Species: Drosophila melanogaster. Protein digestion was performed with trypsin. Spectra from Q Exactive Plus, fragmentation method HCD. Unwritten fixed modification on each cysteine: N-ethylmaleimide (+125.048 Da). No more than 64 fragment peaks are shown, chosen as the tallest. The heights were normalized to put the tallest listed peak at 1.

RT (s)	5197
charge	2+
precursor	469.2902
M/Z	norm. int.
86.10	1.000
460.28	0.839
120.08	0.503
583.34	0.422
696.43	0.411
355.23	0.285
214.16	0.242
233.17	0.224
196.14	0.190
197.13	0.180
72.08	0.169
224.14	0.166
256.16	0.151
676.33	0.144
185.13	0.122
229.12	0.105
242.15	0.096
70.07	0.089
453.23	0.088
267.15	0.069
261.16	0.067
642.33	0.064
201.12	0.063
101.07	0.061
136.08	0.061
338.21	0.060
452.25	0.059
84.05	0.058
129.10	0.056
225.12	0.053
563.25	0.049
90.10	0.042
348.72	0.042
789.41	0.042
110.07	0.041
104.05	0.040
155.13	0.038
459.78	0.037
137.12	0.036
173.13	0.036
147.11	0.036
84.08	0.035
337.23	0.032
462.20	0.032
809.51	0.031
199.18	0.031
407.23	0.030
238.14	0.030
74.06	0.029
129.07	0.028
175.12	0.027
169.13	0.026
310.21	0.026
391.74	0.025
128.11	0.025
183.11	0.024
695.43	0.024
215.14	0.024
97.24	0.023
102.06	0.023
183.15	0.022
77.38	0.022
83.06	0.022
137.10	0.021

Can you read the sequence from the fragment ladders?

Precursor record: m/z 469.2902 | charge 2+ | neutral mass 936.566 Da.

In the y series, reading runs from the C-terminus and begins at water plus a proton (19.018):
y1 185.13: +166.11 = R(+10.01)
y2 256.16: +71.03 = A
y? 696.43: +440.27 = a gap that this step does not resolve
y? 809.51: +113.08 = L/I
End of the y ladder to MH+: 128.06 = Q

b series, N-terminal residue first, counted from a proton (1.007):
b2 242.15: +241.14 = possibly L/I + Q (order not shown)
b3 355.23: +113.08 = L/I
b5 583.34: +228.11 = possibly D + L/I, or E + V, or M + P (order not shown)
Final b -> MH+ less water: 336.22 = a gap that this step does not resolve

Across the two ladders, b 583.34 to the complement of y 256.16: 99.08 = V

These singly charged ions give only part of the sequence: QLL{228.11}VAR[Label:13C(6)15N(4)]. Any L could be I.

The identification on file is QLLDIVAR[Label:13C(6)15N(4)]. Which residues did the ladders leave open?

228.11 = DI (calculated 228.111)
The peptide's calculated mass is 936.563 Da.

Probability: 99%
Ion assignments: immonium L/I (86.10), precursor-H2O++ (460.28), b5 (583.34), y6 (696.43), b3 (355.23), a2 (214.16), immonium V (72.08), b2-H2O (224.14), y2 (256.16), y1 (185.13), int LD (229.12), b2 (242.15), b4-NH3 (453.23), int LD-CO (201.12), a1 (101.07), b3-NH3 (338.21), b4-H2O (452.25), immonium Q-NH3 (84.05), b2-NH3 (225.12), y6++ (348.72), b3-H2O (337.23), y7 (809.51)